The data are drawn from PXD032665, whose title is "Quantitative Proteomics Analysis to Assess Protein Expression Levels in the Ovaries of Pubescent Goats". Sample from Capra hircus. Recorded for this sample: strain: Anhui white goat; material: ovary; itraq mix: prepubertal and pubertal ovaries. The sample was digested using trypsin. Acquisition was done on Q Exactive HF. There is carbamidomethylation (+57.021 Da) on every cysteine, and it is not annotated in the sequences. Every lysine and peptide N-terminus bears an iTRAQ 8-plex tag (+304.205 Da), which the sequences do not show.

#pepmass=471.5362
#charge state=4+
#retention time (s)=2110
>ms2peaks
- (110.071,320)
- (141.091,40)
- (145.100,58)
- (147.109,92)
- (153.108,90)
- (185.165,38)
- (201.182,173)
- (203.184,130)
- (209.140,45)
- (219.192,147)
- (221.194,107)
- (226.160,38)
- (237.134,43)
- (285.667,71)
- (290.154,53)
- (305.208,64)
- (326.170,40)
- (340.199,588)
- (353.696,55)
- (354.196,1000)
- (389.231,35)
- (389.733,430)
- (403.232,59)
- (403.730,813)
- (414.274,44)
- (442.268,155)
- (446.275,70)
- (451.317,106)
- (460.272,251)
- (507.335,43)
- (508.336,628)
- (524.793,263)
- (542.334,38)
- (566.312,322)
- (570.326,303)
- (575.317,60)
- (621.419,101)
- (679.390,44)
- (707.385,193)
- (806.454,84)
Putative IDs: {"HQHVIETLIGK": 0.99}
Molecular formula: C71[13C]14H143N23[15N]2O22 | Theoretical neutral mass: 1882.1250 Da | Precursor error: -4.9 ppm | Matched intensity: 69% | Bond coverage: 10 of 10
Annotated peaks:
m/z 354.196: b3(2+)
m/z 403.730: b4(2+)
m/z 508.336: y2
m/z 566.312: b7-H2O(2+)
m/z 110.071: Imm-H
m/z 570.326: b2
m/z 524.793: b6(2+)
m/z 460.272: b5(2+)
m/z 707.385: b3
m/z 442.268: b1
m/z 451.317: y1
m/z 621.419: y3
m/z 806.454: b4
m/z 285.667: b2(2+)
m/z 305.208: whole tag
m/z 575.317: b7(2+)
m/z 209.140: HV-CO internal
m/z 414.274: a1
m/z 679.390: a3
m/z 237.134: HV internal
m/z 542.334: a2
m/z 226.160: y1(2+)